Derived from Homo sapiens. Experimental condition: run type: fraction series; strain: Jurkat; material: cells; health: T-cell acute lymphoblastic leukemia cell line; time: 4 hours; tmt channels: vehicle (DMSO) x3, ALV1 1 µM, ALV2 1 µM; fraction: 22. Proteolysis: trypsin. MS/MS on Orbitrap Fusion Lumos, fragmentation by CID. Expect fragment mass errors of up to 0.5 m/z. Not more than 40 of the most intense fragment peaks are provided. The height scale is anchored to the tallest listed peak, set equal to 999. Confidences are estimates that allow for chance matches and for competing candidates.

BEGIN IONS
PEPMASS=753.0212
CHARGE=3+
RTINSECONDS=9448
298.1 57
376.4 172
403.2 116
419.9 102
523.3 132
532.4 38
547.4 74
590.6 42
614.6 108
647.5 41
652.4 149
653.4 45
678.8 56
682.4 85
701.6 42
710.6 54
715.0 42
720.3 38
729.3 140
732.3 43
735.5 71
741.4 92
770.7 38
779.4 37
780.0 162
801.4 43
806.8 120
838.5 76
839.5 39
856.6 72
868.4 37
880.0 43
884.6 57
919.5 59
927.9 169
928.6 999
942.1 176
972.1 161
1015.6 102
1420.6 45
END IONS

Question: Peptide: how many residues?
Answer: 17 residues long.

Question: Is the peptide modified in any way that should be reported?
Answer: Yes, this peptide has acetylation on the N-terminus, carbamidomethylation on C11, oxidation on M16 and a TMT 6/10/11-plex tag on K17.

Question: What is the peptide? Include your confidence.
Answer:
  [Acetyl]-SWSPSLTTQTC[Carbamidomethyl]GAWEM[Oxidation]K[TMT6plex] | 0.99

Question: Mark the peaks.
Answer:
m/z 376.4: y1
m/z 523.3: y2
m/z 652.4: y3
m/z 838.5: y4
m/z 419.9: y4++
m/z 614.6: y8++
m/z 729.3: y10++
m/z 779.4: y11++
m/z 927.9: y14++
m/z 403.2: b3
m/z 801.4: b7
m/z 710.6: b13++
m/z 298.1: b2-H2O
m/z 682.4: b6-H2O
m/z 701.6: b13-H2O++
m/z 653.4: y3 M+1
m/z 839.5: y4 M+1